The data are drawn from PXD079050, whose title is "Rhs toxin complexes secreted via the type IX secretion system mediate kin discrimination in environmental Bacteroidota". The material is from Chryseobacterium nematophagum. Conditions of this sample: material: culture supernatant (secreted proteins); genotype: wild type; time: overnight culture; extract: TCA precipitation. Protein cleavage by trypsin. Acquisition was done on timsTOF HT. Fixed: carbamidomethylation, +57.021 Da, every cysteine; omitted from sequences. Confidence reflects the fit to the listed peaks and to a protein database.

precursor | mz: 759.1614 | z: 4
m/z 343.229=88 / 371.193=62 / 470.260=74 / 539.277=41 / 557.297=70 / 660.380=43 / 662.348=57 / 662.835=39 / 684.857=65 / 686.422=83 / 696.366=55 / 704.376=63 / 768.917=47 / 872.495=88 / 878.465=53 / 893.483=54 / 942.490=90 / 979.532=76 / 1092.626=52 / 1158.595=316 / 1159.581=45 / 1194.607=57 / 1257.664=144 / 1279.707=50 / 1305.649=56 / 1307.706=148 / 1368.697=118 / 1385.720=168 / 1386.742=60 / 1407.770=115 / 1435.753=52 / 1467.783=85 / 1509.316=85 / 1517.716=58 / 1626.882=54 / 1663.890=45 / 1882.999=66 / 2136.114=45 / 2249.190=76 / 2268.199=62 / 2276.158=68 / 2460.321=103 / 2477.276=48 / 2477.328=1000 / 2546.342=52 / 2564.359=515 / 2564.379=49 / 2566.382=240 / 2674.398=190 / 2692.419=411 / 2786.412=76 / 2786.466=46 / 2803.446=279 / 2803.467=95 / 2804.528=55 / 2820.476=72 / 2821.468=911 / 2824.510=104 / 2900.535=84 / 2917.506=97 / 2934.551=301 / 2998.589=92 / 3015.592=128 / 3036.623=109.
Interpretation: VLEQSPLDRLQQQIQVGNDWTNKPVK, probability 99%
Precursor error: +4.0 ppm
Share of listed intensity explained: 70%
Backbone bonds with an ion: 14 of 25
Observed mass: 3032.616 Da
Interpreted peaks: y3 = 343.229, LEQ internal = 371.193, b4 = 470.260, b5-H2O = 539.277, b5 = 557.297, y12-NH3(2+) = 684.857, y6 = 686.422, b12(2+) = 704.376, y7 = 872.495, y10 = 1158.595, y11 = 1257.664, b11 = 1279.707, y12-NH3 = 1368.697, y12 = 1385.720, b12 = 1407.770, b25-NH3(2+) = 1435.753, y25(2+) = 1467.783, y14 = 1626.882, y16 = 1882.999, y19-H2O = 2249.190, y21-NH3 = 2460.321, y21 = 2477.328, y22-H2O = 2546.342, y22 = 2564.359, b23-NH3 = 2674.398, y23 = 2692.419, y24-H2O = 2803.446, y24 = 2821.468, y25-NH3 = 2917.506, y25 = 2934.551